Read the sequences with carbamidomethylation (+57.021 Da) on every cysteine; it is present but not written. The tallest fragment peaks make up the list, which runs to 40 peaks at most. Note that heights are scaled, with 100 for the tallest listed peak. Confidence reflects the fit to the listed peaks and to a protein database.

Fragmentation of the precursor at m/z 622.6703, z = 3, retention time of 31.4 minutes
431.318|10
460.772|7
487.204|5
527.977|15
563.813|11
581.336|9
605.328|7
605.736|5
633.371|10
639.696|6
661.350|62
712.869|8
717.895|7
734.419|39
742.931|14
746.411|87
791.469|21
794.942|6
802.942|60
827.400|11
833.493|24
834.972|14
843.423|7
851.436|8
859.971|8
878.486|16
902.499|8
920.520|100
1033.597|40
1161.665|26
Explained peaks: 633.371 y5 | 734.419 y6 +T | 833.493 y7 +V | 920.520 y8 +S | 1033.597 y9 +L | 1161.665 y10 +Q | 581.336 y10++ | 661.350 y11++ +C | 717.895 y12++ +L | 746.411 y13++ +G | 802.942 y14++ +I | 859.971 y15++ +N
Putative IDs:
  FNIGLCQLSVTSDKKR: 0.99
Modified residues: only the fixed ones
Molecular formula: C80H136N24O25S
Precursor error: +3.3 ppm
Intensity explained: 72%
Measured neutral mass: 1864.989 Da

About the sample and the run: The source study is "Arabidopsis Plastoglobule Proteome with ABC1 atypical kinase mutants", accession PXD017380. Taxonomy: Arabidopsis thaliana. Conditions of this sample: strain: Col-0; time: 2.5 weeks growth; medium: soil, 16 hour photoperiod. The protease here was trypsin. Analysis was carried out on Q Exactive.